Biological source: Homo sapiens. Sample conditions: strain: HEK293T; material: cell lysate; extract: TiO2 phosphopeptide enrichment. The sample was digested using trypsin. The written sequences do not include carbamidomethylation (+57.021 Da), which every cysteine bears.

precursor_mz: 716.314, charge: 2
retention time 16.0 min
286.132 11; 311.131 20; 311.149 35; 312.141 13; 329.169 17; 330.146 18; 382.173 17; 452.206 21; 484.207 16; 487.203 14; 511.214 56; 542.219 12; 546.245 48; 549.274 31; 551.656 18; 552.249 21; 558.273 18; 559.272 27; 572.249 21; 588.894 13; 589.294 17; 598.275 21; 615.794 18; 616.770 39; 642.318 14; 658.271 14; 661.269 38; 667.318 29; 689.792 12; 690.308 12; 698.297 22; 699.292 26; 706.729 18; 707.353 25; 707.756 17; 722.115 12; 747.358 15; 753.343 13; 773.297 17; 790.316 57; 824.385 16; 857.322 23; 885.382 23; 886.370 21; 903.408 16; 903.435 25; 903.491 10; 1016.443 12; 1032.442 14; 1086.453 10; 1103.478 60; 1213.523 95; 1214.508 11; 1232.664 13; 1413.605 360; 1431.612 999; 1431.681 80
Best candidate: EAQAELEDY[Phospho]RK [99%]
Mods: phosphorylation on Y9
Matched intensity: 60%
Bond coverage: 6 of 10
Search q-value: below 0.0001
Protein: Ankycorbin (RAI14, Q9P0K7)
Species: Homo sapiens
Order not fixed by the main ion series: E1-Q3, Y9-K11
Peak labels:
311.131: b3-H2O
382.173: b4-H2O
452.206: y6++
487.203: internal ELED
511.214: b5-H2O
546.245: y3
552.249: y8++
642.318: b6
661.269: y4
667.318: precursor-H3PO4++
753.343: b7-H2O
773.297: y5-NH3
790.316: y5
885.382: y6-H2O
886.370: b8
903.408: y6
1032.442: y7
1086.453: y8-NH3
1103.478: y8
1213.523: y9-H2O
1214.508: y9-NH3
1431.612: precursor